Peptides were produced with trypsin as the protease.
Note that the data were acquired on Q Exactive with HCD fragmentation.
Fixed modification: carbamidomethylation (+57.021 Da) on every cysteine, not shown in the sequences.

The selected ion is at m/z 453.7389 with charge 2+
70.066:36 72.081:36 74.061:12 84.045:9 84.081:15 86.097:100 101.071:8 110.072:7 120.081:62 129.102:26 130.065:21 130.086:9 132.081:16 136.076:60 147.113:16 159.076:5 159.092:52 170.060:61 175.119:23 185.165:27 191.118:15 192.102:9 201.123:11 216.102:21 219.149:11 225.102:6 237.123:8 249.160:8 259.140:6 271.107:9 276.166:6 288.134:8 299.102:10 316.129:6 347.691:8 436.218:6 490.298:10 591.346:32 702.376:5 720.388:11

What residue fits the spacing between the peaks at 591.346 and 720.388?
Gap: 129.042 | Match: glutamate (E) | Residue mass: 129.043

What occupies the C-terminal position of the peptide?
Arginine, R.

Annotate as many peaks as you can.
175.119: y1 | 276.166: y2 | 490.298: y4 | 591.346: y5 | 720.388: y6 | 316.129: b2 | 259.140: y2-NH3 | 702.376: y6-H2O | 288.134: a2 | 74.061: imm. T | 84.045: imm. E-H2O | 86.097: imm. L/I | 159.092: imm. W

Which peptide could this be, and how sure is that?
{"WETTITR": 0.99}

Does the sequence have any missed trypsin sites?
No missed cleavages.

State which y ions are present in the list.
y1, y2, y4, y5 and y6.